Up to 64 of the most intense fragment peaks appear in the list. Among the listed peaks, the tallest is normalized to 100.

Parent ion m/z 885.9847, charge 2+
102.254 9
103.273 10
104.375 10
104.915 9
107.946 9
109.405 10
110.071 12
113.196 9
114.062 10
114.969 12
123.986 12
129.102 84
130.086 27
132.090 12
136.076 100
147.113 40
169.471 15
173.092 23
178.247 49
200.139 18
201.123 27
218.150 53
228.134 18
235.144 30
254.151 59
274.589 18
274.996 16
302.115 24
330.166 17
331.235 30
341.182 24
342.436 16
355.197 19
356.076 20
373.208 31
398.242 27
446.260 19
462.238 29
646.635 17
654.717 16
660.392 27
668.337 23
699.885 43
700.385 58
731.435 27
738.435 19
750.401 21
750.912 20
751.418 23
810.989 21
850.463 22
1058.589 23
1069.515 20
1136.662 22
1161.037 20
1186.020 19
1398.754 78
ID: ATVTPDKNNVATLDLAK (almost certain)
PTMs: none
Elemental formula: C76H131N21O27
Monoisotopic mass: 1769.9523 Da
Precursor mass error: +1.4 ppm
Share of listed intensity explained: 56%
Observed mass: 1769.955 Da
Marked peaks:
* 129.102 = y1-H2O
* 130.086 = y1-NH3
* 147.113 = y1
* 173.092 = b2
* 200.139 = y2-H2O
* 201.123 = y2-NH3
* 218.150 = y2
* 254.151 = b3-H2O
* 330.166 = int. TLD
* 331.235 = y3
* 341.182 = int. PDK
* 355.197 = b4-H2O
* 373.208 = b4
* 446.260 = y4
* 462.238 = b9-H2O++
* 660.392 = y6
* 668.337 = int. PDKNNV
* 699.885 = y13++
* 700.385 = y13++ isotope
* 731.435 = y7
* 750.401 = y14++
* 850.463 = y16++
* 1058.589 = y10
* 1398.754 = y13

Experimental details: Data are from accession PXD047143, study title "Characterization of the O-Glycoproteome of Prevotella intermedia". The sample under study is from Prevotella intermedia ATCC 25611 = DSM 20706. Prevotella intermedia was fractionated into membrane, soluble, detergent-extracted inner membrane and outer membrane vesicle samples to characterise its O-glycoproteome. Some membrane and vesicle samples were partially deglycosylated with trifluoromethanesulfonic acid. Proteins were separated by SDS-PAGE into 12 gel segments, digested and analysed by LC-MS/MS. The sample: strain: ATCC 25611. Cleavage enzyme: trypsin. Data were collected on Orbitrap Fusion Lumos.